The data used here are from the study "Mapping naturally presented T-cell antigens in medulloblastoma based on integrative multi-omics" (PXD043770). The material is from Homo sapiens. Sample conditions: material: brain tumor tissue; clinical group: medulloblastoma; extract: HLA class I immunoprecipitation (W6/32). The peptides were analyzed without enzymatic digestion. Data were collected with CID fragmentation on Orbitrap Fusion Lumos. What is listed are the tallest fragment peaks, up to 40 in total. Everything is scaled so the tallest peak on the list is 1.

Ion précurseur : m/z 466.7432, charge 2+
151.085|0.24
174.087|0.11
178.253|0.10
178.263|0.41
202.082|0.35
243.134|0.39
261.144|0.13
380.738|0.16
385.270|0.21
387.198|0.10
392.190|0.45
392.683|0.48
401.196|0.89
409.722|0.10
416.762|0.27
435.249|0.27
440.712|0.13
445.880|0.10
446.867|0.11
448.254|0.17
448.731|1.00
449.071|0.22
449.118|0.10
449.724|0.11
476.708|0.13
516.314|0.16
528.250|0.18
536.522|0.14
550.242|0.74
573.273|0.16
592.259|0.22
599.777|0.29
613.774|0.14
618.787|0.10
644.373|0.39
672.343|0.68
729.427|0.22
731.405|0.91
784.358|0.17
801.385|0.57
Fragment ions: 261.144 [y2+]; 516.314 [y4+]; 644.373 [y5+]; 731.405 [y6+]; 409.722 [y7++]; 202.082 [b2+]; 573.273 [b5+]; 672.343 [b6+]; 801.385 [b7+]; 401.196 [b7++]; 243.134 [y2-H2O+]; 784.358 [b7-NH3+]; 392.190 [b7-H2O++]; 392.683 [b7-NH3++]; 174.087 [a2+]
Match: NSSQRVEL
Match confidence: 99%
PTMs: none | Calculated mass: 931.4723 Da | Share of listed intensity explained: 50% | Protein match: Probable ATP-dependent RNA helicase DDX6 (DDX6, P26196) | Order not fixed by the main ion series: none